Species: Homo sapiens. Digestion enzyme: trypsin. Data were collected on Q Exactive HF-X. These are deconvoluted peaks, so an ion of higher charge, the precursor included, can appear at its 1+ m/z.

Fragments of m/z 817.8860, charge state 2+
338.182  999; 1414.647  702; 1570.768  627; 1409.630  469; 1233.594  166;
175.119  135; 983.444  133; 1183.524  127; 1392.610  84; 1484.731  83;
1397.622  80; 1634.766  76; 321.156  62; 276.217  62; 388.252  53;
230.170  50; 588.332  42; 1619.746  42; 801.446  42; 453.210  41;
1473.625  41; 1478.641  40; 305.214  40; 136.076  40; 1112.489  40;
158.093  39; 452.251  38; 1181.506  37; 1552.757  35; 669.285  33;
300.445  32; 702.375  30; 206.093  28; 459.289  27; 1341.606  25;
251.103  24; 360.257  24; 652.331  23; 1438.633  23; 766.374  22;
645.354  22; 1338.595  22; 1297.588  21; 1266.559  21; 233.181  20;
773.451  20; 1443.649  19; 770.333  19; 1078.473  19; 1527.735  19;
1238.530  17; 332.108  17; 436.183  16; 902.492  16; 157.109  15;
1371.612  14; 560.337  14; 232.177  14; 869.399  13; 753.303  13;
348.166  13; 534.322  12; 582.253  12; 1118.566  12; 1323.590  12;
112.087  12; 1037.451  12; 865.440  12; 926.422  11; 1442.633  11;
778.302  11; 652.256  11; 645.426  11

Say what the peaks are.
- 175.12: y1
- 338.18: y2
- 453.21: y3
- 582.25: y4
- 669.29: y5
- 770.33: y6
- 869.40: y7
- 926.42: y8
- 983.44: y9
- 1112.49: y10
- 1183.52: y11
- 452.25: b1
- 652.33: b3
- 766.37: b5
- 865.44: b6
- 1297.59: b10
- 157.11: y1-H2O
- 158.09: y1-NH3
- 321.16: y2-NH3
- 436.18: y3-NH3
- 652.26: y5-NH3
- 753.30: y6-NH3
- 459.29: b2-CH4SO
- 588.33: b3-CH4SO
- 645.35: b4-CH4SO
- 702.38: b5-CH4SO
- 801.45: b6-CH4SO
- 902.49: b7-CH4SO
- 1118.57: b9-CH4SO
- 1233.59: b10-CH4SO
- 1442.63: b11-H2O
- 1634.77: p
- 332.11: int(SED)
- 112.09: R-NH3 immonium
- 136.08: Y immonium
- 305.21: tag ion

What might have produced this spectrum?
(tmtpro)-M(ox)AEGGVTSEDYR (confident, 99%)